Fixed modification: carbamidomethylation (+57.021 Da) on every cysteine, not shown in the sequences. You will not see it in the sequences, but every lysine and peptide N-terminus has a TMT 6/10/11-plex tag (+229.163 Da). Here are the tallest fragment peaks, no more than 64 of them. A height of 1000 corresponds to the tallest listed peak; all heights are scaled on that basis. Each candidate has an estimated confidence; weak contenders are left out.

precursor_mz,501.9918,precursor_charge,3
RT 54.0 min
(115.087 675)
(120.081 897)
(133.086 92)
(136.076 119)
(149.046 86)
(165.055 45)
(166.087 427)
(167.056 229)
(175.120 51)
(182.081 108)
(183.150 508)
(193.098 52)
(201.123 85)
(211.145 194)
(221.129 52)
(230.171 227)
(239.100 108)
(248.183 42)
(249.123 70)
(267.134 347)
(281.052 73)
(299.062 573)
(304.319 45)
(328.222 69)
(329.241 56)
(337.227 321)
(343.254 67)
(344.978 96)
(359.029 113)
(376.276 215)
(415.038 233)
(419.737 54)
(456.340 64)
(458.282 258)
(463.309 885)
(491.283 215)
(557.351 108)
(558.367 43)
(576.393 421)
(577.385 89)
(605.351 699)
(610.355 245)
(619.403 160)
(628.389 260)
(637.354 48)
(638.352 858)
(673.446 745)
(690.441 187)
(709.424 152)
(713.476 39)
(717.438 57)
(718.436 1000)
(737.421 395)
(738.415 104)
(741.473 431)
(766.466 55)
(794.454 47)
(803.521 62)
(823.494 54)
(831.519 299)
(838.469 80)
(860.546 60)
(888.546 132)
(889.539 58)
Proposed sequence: LDFLIPLSK
Match probability: 0.99
Theoretical neutral mass: 1502.9478 Da
Precursor mass error: +3.8 ppm
Share of listed intensity explained: 49%
From protein: Glutamate--cysteine ligase catalytic subunit (Gclc, P19468)
Location: 457-465
Protein's organism: Rattus norvegicus
Measured neutral mass: 1502.954 Da
Fragment annotation: 120.08 imm F, 183.15 internal-IP-CO, 201.12 internal-LS, 211.15 internal-IP, 230.17 cleaved tag, 328.22 y4-H2O++, 337.23 y4++, 343.25 b1+, 376.28 y1+, 458.28 b2+, 463.31 y2+, 576.39 y3+, 605.35 b3+, 673.45 y4+, 690.44 a4+, 718.44 b4+, 803.52 a5+, 831.52 b5+

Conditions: The sample originates from Rattus norvegicus. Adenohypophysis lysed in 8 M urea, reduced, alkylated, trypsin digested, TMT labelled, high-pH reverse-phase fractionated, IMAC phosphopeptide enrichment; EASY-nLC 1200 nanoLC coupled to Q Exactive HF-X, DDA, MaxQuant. Experimental condition: material: adenohypophysis; multiplexed conditions: negative control and GnRH (gonadorelin) treated. Protein digestion was performed with trypsin. MS/MS fragmentation: HCD.